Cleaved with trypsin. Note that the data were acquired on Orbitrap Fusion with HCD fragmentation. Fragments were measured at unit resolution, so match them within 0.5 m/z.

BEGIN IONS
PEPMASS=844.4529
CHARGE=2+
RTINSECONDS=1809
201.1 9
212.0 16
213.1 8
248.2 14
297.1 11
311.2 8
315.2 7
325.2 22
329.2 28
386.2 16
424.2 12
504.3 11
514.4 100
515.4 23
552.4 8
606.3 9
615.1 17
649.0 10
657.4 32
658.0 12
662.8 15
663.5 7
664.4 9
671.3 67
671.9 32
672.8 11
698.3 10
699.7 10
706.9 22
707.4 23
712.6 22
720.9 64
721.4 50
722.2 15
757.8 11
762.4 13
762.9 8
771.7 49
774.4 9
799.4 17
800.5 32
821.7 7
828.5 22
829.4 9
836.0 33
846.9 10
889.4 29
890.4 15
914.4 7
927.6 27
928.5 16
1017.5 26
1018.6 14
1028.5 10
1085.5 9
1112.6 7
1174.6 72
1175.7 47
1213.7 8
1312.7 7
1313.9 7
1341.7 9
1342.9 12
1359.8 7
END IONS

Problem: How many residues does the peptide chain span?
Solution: Residues: 16.

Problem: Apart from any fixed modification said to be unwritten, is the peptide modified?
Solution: The answer is no.

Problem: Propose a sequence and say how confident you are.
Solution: KAEGKPYDKPNIVTGA
Match confidence: 0.99

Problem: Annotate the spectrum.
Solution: 248.2: y3 | 671.3: y7 | 799.4: y8 | 914.4: y9 | 1174.6: y11 | 1359.8: y13 | 329.2: b3 | 386.2: b4 | 514.4: b5 | 774.4: b7 | 889.4: b8 | 1017.5: b9 | 1341.7: b12 | 720.9: b13 2+ | 311.2: b3-H2O | 1313.9: a12 | 771.7: b14 2+ or y15-H2O 2+ | 515.4: b5 M+1 | 890.4: b8 M+1 | 1018.6: b9 M+1 | 1175.7: y11 M+1

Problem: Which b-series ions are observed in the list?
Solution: b3, b4, b5, b7, b8, b9, b12 and b13.

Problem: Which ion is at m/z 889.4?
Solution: The peak at m/z 889.4 is the ion b8, which here means the first 8 residues (KAEGKPYD), charge 1+.